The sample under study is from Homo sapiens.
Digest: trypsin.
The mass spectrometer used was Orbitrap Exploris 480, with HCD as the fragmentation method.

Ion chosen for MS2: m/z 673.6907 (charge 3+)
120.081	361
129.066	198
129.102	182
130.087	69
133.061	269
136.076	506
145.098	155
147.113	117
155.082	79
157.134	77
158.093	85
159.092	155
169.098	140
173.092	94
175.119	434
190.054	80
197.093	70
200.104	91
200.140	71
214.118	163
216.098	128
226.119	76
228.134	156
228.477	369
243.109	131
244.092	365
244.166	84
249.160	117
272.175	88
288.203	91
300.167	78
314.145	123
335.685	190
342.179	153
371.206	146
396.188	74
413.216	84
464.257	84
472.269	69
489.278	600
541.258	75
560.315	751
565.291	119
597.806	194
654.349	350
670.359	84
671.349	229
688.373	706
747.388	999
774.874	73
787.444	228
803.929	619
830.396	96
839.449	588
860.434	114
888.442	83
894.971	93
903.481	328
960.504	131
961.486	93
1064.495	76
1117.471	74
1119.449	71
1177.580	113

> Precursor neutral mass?
By the relation M = (m/z − 1.00728) × 3, M is 2018.050 Da.

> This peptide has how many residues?
Number of residues: 18.

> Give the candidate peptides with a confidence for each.
* VNQAIWLLCTGAREAAFR (confident)

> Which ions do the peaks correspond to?
120.081 = imm F | 129.066 = internal GA | 158.093 = y1-NH3 | 159.092 = imm W | 175.119 = y1 | 197.093 = b2-NH3 | 200.104 = internal QA | 214.118 = b2 | 243.109 = internal NQ | 314.145 = internal NQA | 342.179 = b3 | 371.206 = internal AIW | 396.188 = b4-NH3 | 413.216 = b4 | 464.257 = y4 | 541.258 = y10^2 | 597.806 = y11^2 | 654.349 = y12^2 | 747.388 = y13^2 | 803.929 = y14^2 | 839.449 = y15^2 | 860.434 = y8-NH3 | 894.971 = y16-NH3^2 | 903.481 = y16^2 | 960.504 = y17^2 | 961.486 = y9-NH3 | 1064.495 = y10-NH3 | 1177.580 = y11-NH3

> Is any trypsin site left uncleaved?
Missed cleavage count: 1; located after R13.

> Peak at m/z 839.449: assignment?
You are looking at y15^2 at m/z 839.449, which corresponds to the last 15 residues (AIWLLCTGAREAAFR), charge 2+.